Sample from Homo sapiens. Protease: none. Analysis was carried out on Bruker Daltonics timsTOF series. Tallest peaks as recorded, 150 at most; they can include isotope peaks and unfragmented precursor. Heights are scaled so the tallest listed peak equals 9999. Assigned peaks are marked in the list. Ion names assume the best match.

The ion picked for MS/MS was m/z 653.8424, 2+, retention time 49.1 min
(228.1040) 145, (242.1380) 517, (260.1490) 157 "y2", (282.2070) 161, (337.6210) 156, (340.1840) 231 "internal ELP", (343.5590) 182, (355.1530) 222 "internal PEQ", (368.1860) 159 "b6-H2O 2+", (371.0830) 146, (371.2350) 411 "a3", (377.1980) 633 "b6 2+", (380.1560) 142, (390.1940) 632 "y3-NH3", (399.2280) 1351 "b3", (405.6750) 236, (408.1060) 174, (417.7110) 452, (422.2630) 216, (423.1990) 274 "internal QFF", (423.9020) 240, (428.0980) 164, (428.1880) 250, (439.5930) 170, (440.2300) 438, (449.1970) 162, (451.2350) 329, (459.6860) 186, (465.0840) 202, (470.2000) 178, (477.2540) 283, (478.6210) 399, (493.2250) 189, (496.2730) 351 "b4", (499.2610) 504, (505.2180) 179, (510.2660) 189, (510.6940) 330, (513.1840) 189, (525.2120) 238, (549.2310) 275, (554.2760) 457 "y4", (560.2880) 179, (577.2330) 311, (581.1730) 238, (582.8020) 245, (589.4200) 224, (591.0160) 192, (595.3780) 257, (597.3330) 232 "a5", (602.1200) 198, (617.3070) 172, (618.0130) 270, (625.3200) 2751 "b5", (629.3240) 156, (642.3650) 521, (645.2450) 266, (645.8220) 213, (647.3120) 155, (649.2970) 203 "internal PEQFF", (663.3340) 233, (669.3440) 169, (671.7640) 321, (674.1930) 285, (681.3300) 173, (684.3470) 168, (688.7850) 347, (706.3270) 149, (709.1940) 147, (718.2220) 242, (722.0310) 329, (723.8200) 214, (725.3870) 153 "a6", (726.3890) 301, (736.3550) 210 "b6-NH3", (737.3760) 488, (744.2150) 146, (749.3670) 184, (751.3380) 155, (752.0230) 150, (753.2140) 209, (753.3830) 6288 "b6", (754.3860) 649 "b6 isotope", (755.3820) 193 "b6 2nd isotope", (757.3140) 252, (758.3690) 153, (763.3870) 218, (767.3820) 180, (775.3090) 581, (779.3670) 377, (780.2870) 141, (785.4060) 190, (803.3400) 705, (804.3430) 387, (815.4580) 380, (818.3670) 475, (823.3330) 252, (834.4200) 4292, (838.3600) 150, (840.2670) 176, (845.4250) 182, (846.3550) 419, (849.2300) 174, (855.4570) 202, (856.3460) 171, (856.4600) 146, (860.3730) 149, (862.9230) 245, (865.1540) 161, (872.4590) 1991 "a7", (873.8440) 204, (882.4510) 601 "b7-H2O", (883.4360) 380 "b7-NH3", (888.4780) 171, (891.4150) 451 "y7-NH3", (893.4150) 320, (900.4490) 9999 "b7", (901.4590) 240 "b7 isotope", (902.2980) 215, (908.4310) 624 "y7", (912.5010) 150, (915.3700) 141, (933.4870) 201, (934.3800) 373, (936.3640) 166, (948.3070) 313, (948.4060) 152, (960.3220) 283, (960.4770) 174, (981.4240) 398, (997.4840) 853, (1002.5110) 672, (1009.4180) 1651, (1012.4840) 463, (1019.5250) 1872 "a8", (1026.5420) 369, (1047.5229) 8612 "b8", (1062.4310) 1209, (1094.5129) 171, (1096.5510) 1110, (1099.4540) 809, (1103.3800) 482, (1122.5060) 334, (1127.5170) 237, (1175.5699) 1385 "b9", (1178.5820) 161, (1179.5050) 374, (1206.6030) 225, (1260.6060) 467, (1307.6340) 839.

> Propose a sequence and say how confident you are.
RELPEQFFQL - 99%

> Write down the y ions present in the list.
y2, y4 and y7.

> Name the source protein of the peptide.
Leucine-rich repeat-containing protein 1 (LRRC1, Q9BTT6), residues 49 to 58.

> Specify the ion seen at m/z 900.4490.
m/z 900.4490, ion b7, the first 7 residues (RELPEQF), charge 1+.

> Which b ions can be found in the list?
b3, b4, b5, b6, b7, b8 and b9.